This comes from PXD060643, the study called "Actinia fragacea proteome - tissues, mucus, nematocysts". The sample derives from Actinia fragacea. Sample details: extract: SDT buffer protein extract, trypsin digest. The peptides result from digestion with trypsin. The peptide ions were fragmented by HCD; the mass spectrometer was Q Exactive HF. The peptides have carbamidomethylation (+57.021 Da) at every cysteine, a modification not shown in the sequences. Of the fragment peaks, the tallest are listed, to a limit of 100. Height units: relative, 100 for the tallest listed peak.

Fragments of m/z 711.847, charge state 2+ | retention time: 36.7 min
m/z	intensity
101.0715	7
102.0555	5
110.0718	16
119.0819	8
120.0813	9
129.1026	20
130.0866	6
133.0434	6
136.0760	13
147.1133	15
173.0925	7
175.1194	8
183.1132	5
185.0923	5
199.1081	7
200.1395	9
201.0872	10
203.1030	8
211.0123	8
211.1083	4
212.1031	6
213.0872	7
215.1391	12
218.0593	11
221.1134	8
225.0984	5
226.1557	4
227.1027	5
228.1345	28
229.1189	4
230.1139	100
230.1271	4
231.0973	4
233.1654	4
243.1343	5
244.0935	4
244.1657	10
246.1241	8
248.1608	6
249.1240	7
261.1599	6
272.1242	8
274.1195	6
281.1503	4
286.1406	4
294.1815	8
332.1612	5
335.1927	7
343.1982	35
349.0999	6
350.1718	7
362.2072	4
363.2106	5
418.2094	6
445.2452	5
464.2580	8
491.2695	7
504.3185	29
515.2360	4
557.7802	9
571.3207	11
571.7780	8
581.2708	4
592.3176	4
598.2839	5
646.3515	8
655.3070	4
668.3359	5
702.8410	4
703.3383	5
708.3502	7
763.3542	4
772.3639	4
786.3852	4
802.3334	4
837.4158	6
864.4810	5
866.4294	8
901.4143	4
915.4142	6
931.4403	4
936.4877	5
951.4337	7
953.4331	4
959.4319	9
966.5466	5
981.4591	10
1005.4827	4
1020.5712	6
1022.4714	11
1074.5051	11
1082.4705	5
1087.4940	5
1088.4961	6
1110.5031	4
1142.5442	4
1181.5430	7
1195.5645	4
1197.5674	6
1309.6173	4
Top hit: INLEDKEYHVY
Posterior probability: 0.75
Observed mass: 1421.679 Da
Fragment ions: 228.1345 b2+ | 110.0718 Imm-H | 136.0760 Imm-Y | 200.1395 a2+ | 571.7780 b9++ | 418.2094 y3+ | 1082.4705 y8+ | 102.0555 Imm-E | 703.3383 prec-NH3++ | 598.2839 y9++ | 953.4331 y7+ | 702.8410 prec-H2O++ | 1142.5442 b9+ | 281.1503 y2+ | 211.1083 b2-NH3+ | 581.2708 y4+ | 1005.4827 b8+ | 1309.6173 y10+ | 655.3070 y10++ | 1195.5645 y9+